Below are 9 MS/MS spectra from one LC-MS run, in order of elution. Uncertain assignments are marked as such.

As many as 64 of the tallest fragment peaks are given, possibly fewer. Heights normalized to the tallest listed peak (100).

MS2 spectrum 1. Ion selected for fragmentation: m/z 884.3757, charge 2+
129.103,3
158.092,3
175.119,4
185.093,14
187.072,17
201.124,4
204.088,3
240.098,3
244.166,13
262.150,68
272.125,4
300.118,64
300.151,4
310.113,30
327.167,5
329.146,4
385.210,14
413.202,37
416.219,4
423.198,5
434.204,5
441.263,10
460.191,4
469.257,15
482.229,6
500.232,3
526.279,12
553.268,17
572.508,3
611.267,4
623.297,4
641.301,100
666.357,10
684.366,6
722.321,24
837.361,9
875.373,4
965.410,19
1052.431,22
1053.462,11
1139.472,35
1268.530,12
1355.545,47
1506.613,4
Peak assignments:
y1-17	158.092
y1	175.119
b2	185.093
int(AD)	187.072
int(IS)	201.124
y2	262.150
a3	272.125
b3	300.118
a4	385.210
b4	413.202
y4	434.204
b5-18	482.229
b5	500.232
b6-18	611.267
y6	722.321
y7	837.361
prec-18^2	875.373
y9	965.410
y10	1052.431
y11	1139.472
y12	1268.530
y13	1355.545
b15	1506.613
Best hit: (ac)-AADISESSGADC(cam)KGDSR
Assignment confidence: 99%
Not ruled out: none

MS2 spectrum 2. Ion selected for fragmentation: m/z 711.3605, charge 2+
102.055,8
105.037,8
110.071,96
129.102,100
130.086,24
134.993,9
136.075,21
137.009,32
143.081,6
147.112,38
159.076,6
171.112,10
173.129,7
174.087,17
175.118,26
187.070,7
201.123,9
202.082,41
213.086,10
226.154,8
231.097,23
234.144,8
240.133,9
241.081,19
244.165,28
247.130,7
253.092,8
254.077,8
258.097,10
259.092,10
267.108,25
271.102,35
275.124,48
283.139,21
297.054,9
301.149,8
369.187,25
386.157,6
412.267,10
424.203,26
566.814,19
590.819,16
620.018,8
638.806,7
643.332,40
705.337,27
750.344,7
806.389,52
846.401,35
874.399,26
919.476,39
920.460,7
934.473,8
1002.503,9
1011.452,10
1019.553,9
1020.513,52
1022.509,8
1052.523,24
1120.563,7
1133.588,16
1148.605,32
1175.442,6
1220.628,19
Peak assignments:
Imm-E	102.055
y1-18	129.102
y1-17	130.086
y1	147.112
a2	174.087
b2	202.082
y2-18	226.154
y2	244.165
b3-18	271.102
y7	705.337
y8	806.389
y9	919.476
y10-18	1002.503
y10	1020.513
y11	1133.588
y12	1220.628
Best hit: NSSLTLTGETSSPK
Assignment confidence: 99%
Not ruled out: none
Probably mixed in: HHEEEIVHHKK [z=2] - b2 275.124, y3 412.267, b7 874.399, y8 1019.553, y9 1148.605

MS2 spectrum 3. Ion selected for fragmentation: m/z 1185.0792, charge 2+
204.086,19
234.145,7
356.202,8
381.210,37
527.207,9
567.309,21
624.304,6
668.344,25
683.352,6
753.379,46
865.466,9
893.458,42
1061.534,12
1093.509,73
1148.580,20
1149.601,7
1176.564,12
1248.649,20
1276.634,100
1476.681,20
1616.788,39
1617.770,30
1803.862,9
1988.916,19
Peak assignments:
y2	234.145
b4	356.202
y3	381.210
int(PGADGE)	527.207
b7	567.309
b8	668.344
y7	753.379
a11	865.466
b11	893.458
b13	1061.534
y11	1093.509
b14	1148.580
prec-17^2	1176.564
b15	1276.634
y15	1476.681
b19	1616.788
b23	1988.916
Best hit: AGARPGGTPGAPASQPGADGESVFSK
Assignment confidence: 90%
Not ruled out: none

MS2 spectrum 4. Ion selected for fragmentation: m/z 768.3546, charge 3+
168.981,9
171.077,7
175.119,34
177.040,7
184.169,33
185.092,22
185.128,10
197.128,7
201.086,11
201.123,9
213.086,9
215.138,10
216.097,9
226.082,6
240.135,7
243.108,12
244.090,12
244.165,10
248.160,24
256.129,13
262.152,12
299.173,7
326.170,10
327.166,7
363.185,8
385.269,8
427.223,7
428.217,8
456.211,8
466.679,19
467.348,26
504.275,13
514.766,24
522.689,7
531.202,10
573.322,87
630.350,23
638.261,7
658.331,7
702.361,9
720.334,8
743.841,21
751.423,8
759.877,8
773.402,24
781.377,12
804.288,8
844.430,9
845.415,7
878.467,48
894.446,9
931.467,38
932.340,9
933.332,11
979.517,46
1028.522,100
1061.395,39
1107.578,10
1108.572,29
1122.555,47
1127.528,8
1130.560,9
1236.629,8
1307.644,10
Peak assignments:
b2-64	213.086
y2	248.160
int(PSA)	256.129
int(PLD)	326.170
int(PSAA)	327.166
y3	363.185
b7^2	466.679
y10^2	514.766
b8-17^2	522.689
b8^2	531.202
y5	573.322
b10^2	638.261
y6	702.361
y7	773.402
b6	804.288
y8	844.430
y9	931.467
b7	932.340
y10	1028.522
b8	1061.395
Best hit: M(ox)EFHDQQELTPSAAEPLDTK
Assignment confidence: 99%
Not ruled out: none

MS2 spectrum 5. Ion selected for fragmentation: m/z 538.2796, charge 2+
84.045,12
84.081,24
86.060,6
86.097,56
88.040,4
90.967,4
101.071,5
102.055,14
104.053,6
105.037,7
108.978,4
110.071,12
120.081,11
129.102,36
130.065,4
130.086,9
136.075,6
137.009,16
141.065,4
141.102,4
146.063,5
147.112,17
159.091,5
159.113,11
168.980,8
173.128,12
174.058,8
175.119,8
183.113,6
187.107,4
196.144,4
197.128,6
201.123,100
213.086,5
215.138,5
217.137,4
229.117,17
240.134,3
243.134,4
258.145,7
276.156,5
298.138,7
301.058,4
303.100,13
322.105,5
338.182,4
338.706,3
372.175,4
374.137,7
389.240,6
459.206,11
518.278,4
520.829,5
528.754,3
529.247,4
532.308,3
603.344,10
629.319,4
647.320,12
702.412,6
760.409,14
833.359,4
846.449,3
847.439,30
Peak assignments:
Imm-E-18	84.045
Imm-K-17	84.081
Imm-E	102.055
Imm-M	104.053
y1-18	129.102
y1-17	130.086
a1	146.063
y1	147.112
b1	174.058
y2-17	201.123
y6-17^2	258.145
b2	303.100
b3	374.137
y6	532.308
y7	603.344
y8	702.412
Best hit: (ac)-MEAVATAAAAK
Assignment confidence: 75%
Not ruled out: none
Probably mixed in: VELSEEELK [z=2] - b2 229.117, y3 389.240, y4 518.278, y5 647.320, y7 847.439

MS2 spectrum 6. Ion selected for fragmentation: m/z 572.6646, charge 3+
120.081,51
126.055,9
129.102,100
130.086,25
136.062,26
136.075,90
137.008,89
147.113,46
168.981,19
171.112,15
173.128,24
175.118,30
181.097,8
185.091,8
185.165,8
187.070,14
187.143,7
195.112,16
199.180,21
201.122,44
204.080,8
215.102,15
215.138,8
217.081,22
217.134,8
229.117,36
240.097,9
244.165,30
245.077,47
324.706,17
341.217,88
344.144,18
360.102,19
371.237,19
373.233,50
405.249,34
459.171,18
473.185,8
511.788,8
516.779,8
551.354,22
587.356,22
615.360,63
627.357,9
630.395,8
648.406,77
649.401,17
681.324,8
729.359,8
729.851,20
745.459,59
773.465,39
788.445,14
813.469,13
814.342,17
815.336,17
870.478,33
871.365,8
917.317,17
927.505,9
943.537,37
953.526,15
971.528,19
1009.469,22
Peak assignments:
Imm-F	120.081
y1-18	129.102
y1-17	130.086
y1	147.113
y3^2	171.112
a2	187.143
b2	215.138
y2	244.165
y6^2	324.706
y3	341.217
b3	371.237
y7^2	373.233
int(PPPL)	405.249
y5	551.354
b5	615.360
y6	648.406
y7	745.459
b8	870.478
a9	943.537
b9-18	953.526
b9	971.528
Best hit: LTRPFPTGTPPPLPPK
Assignment confidence: 99%
Not ruled out: none

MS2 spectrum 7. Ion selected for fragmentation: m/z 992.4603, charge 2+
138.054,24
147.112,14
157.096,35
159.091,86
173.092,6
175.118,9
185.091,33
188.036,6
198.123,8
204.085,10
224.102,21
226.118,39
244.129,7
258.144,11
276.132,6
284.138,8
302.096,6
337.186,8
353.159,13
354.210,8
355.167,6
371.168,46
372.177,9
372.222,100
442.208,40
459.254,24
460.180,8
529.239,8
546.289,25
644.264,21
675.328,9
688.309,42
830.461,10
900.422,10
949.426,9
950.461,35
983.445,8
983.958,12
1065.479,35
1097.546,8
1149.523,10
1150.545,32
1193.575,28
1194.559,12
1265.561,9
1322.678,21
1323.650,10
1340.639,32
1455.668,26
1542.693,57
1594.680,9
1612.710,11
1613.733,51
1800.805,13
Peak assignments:
y1	147.112
a2	157.096
Imm-W	159.091
b2	185.091
int(PQ-28)	198.123
int(PQ)	226.118
int(KD)	244.129
y2-17	258.144
int(FQ)	276.132
int(PW)	284.138
b3-18	353.159
y3-18	354.210
b3	371.168
y3	372.222
b4	442.208
y4	459.254
int(WASD)	460.180
b5	529.239
y5	546.289
b6	644.264
y6	675.328
y15^2	900.422
y8	950.461
prec-18^2	983.445
y9	1065.479
y10	1193.575
y11	1340.639
y12	1455.668
y13	1542.693
b14-18	1594.680
y14	1613.733
Best hit: SPWASDFKDFQESSPQK
Assignment confidence: 99%
Not ruled out: none

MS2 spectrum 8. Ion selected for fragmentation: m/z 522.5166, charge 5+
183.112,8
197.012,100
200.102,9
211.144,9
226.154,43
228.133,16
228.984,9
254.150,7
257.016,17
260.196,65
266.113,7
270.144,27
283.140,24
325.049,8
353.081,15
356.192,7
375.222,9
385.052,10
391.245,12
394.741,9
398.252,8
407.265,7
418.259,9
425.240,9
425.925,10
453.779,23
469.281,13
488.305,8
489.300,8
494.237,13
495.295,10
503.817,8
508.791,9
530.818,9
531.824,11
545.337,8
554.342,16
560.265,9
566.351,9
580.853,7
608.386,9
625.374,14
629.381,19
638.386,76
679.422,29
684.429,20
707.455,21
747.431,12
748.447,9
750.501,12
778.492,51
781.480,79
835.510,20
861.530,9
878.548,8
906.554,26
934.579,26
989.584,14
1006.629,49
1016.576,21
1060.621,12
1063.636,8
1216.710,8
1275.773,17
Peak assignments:
int(QA)	200.102
int(PL)	211.144
int(PK)	226.154
b3	228.133
y2	260.196
int(PAT)	270.144
b5	356.192
y3	375.222
y7^2	391.245
int(GALR)	398.252
int(PPVL)	407.265
b9^2	418.259
int(PVLD)	425.240
y12^3	425.925
b6	469.281
y4	488.305
int(PATPK)	495.295
y9^2	503.817
b11^2	531.824
y10-18^2	545.337
y10^2	554.342
y11-18^2	580.853
b7	625.374
y12-18^2	629.381
y12^2	638.386
y6	684.429
y7	781.480
b9	835.510
b10	934.579
y9	1006.629
b13-18	1216.710
y12	1275.773
Best hit: GVAGALRPLVQATVPATPKPPVLDLK
Assignment confidence: 99%
Not ruled out: none

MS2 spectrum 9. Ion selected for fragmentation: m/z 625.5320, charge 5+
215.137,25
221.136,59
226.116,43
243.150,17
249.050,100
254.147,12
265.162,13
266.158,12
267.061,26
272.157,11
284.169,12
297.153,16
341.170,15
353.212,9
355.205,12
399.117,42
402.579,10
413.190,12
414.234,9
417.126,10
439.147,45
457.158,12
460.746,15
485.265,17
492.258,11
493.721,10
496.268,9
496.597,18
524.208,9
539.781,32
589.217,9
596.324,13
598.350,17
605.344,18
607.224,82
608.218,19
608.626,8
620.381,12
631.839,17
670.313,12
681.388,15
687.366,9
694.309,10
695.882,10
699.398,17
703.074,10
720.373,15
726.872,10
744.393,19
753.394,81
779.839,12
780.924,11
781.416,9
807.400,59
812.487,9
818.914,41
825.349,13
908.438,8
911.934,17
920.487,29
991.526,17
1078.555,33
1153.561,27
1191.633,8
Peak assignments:
int(LT)	215.137
int(PQ)	226.116
int(ALS-18)	254.147
y2-18	266.158
int(ALS)	272.157
y2	284.169
int(PQA)	297.153
y3	355.205
b4	414.234
y8^2	460.746
b5	485.265
y4	492.258
y9^2	496.268
y14^3	496.597
y10^2	539.781
y11^2	596.324
b6	598.350
y5	605.344
y12^2	631.839
b7-18	681.388
b14-17^2	687.366
b14^2	695.882
b7	699.398
y6	720.373
y14^2	744.393
b15^2	753.394
y7	807.400
b8	812.487
b16^2	818.914
y8	920.487
y9	991.526
y10	1078.555
y11	1191.633
Best hit: KVADALTLAVGHVDDMPQALSALSDLHAHK
Assignment confidence: 99%
Not ruled out: none

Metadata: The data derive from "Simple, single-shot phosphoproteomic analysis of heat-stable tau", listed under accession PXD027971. Species listed for the study: Macaca mulatta and Rattus norvegicus. Recorded for this sample: material: dorsolateral prefrontal cortex; time: 15.5 years of age; age group: young; extract: heat-stable fraction, total lysate (unenriched). Protease for the digest: trypsin. Mass spectrometer: Q Exactive.